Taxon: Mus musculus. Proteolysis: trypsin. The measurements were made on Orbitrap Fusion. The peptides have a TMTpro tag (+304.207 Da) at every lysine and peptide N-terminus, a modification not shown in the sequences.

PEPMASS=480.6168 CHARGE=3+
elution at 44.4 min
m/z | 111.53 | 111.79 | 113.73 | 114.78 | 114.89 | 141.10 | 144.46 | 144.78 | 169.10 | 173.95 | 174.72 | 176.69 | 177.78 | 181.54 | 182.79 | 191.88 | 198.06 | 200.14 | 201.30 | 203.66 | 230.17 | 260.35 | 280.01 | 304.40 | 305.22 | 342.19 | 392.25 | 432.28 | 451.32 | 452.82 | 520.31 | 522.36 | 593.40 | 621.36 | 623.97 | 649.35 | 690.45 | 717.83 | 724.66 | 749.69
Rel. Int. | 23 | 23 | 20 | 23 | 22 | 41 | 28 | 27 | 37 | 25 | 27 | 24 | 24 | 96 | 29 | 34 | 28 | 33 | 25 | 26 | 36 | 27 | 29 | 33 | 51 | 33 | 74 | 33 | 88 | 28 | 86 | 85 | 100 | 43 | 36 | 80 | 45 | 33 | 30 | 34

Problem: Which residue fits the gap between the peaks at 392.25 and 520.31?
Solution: Peak-to-peak difference 128.06; matches glutamine (Q), residue mass 128.06.

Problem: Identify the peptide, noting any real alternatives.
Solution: {"SQETPAAK": 0.99}

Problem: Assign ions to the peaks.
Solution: 593.40 (y3+), 451.32 (y1+), 520.31 (b2+), 522.36 (y2+), 649.35 (b3+), 392.25 (b1+), 305.22 (cleaved tag), 690.45 (y4+), 621.36 (a3+)